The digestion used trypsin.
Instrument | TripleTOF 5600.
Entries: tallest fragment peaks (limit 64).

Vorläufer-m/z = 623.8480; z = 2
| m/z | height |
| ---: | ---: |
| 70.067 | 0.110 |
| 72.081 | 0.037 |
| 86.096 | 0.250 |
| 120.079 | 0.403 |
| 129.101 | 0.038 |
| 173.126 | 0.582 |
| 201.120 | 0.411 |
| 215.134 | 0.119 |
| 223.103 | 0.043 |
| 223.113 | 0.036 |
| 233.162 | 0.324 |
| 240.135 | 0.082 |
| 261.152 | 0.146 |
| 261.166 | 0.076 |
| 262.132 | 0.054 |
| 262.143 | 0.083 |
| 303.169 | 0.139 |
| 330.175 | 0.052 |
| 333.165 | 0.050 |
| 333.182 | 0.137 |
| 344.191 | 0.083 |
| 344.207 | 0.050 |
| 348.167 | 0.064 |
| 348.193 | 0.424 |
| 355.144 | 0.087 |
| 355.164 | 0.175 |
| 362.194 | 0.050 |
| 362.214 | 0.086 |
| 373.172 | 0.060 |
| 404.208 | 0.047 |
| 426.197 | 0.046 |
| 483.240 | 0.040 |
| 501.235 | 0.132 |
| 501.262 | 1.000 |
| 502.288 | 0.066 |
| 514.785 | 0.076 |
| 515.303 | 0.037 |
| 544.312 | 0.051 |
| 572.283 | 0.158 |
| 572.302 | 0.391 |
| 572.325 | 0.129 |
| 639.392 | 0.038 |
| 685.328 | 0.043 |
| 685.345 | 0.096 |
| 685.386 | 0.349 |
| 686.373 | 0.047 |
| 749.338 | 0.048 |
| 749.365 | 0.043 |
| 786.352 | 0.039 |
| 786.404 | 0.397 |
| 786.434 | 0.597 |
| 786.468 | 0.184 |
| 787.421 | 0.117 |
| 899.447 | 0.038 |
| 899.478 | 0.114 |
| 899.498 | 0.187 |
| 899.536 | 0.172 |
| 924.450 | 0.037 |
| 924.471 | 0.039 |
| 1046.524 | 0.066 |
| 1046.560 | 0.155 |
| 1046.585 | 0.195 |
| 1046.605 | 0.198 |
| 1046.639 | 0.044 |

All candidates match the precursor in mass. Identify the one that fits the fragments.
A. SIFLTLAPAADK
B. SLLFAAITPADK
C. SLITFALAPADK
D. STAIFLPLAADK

Answer: A (SIFLTLAPAADK).

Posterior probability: 0.99
Fragment matches: 70.07 = immonium P, 86.10 = immonium L/I, 120.08 = immonium F, 129.10 = y1-H2O, 173.13 = a2, 201.12 = b2, 215.13 = internal LT, 240.14 = internal APA, 262.14 = y2, 330.18 = b3-H2O, 333.18 = y3, 348.19 = b3, 355.16 = internal PAAD, 404.21 = y4, 483.24 = y5-H2O, 501.26 = y5, 514.79 = y10-H2O++, 515.30 = y10-NH3++, 544.31 = b5-H2O, 572.30 = y6, 685.39 = y7, 786.43 = y8, 899.54 = y9, 1046.59 = y10